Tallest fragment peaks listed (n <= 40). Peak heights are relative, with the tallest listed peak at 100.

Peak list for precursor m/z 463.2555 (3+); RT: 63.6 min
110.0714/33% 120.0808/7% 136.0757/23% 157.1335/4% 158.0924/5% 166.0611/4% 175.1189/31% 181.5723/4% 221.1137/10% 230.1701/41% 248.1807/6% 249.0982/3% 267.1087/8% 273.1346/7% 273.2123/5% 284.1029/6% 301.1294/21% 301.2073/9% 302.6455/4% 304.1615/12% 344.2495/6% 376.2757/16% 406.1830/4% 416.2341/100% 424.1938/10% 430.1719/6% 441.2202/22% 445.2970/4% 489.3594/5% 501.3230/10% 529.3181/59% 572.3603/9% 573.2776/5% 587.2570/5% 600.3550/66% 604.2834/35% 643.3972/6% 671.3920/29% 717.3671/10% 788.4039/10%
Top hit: (tmt)-ADLAAIYHER (confident, 99%)
PTMs: a TMT 6/10/11-plex tag on the N-terminus
Theoretical neutral mass: 1386.7459 Da
Error: -0.9 ppm
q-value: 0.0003
Source protein: Glycerophosphocholine cholinephosphodiesterase ENPP6 (Enpp6, Q8BGN3)
Residues: 182-191
Residues whose order the peaks leave open: none
Peaks accounted for: 110.0714 is imm H, 136.0757 is imm Y, 158.0924 is y1-NH3, 175.1189 is y1, 221.1137 is y3++, 230.1701 is intact tag, 249.0982 is int HE-H2O, 267.1087 is int HE, 273.1346 is int YH-CO, 273.2123 is a1, 301.1294 is int YH, 301.2073 is b1, 302.6455 is y4++, 304.1615 is y2, 416.2341 is b2, 424.1938 is y3-NH3, 430.1719 is int YHE, 441.2202 is y3, 501.3230 is a3, 529.3181 is b3, 572.3603 is a4, 587.2570 is y4-NH3, 600.3550 is b4, 604.2834 is y4, 643.3972 is a5, 671.3920 is b5, 717.3671 is y5, 788.4039 is y6

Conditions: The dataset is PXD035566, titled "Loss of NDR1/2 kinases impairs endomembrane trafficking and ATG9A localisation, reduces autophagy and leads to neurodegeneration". Taxon: Mus musculus. Sample details: strain: C57BL/6J background; material: hippocampus; time: postnatal day 20; extract: total proteome (phospho-enrichment flow-through), high-pH reversed-phase fraction; tmt mix: 5 control and 5 Ndr1/2 double knockout hippocampi; fraction: high-pH fraction 4. The proteins underwent trypsin digestion. Acquisition: HCD on Orbitrap Eclipse.